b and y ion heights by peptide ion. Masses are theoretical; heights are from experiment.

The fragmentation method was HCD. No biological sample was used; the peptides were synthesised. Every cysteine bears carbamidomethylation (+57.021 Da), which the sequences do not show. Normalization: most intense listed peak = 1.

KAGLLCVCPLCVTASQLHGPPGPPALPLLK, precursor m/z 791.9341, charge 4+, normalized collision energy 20
[147.113,0.071] [y1], [260.197,0.061] [y2], [424.784,0.084] [y8^2+], [470.334,0.060] [y4], [500.259,0.106] [b9^2+], [556.801,0.128] [b10^2+], [636.817,0.301] [b11^2+], [643.360,0.084] [b6], [685.047,0.107] [y20^3+], [686.351,0.193] [b12^2+]
[736.875,0.109] [b13^2+], [742.428,0.220] [b7], [754.052,0.101] [b21^3+], [755.093,0.398] [y22^3+], [773.059,0.119] [b22^3+], [808.436,0.147] [y23^3+], [811.475,0.550] [y16^2+], [846.993,0.354] [y17^2+], [861.440,0.082] [b25^3+], [894.802,0.076] [y25^3+]
[897.517,1.000] [y18^2+], [902.459,0.320] [b8], [931.485,0.120] [b27^3+], [947.051,0.679] [y19^2+], [1027.067,0.705] [y20^2+], [1112.595,0.171] [b10], [1130.574,0.070] [b21^2+], [1132.135,0.223] [y22^2+], [1159.084,0.081] [b22^2+]

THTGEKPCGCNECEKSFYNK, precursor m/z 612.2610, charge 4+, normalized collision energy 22
[147.113,0.029] [y1], [239.114,0.473] [b2], [340.162,0.070] [b3], [393.711,0.014] [y6^2+], [538.247,0.037] [y8^2+], [598.241,0.104] [y14^3+], [658.320,0.037] [y5], [683.954,0.012] [y16^3+], [686.274,0.030] [b12^2+], [702.961,0.193] [y17^3+]
[736.643,1.000] [y18^3+], [766.290,0.016] [b13^2+], [767.310,0.045] [b19^3+], [768.316,0.051] [y12^2+], [830.811,0.030] [b14^2+], [896.858,0.025] [y14^2+]

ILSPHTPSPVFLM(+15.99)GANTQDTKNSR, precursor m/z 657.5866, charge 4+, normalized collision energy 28
[175.119,0.128] [y1], [227.175,0.133] [b2], [325.187,0.120] [b6^2+], [446.874,0.053] [y12^3+], [465.756,0.110] [b9^2+], [484.568,0.179] [y13^3+], [515.290,0.146] [b10^2+], [533.591,0.211] [y14^3+], [567.779,0.082] [y10^2+], [588.824,0.114] [b11^2+]
[596.289,1.000] [y11^2+], [598.965,0.235] [y16^3+], [605.337,0.114] [y5], [669.807,0.828] [y12^2+], [720.363,0.131] [y6], [726.349,0.365] [y13^2+], [739.695,0.146] [y20^3+], [799.883,0.474] [y14^2+], [801.057,0.185] [y22^3+], [833.452,0.152] [b8]
[839.935,0.124] [b16^2+], [849.417,0.094] [y15^2+], [1029.573,0.228] [b10], [1176.641,0.109] [b11]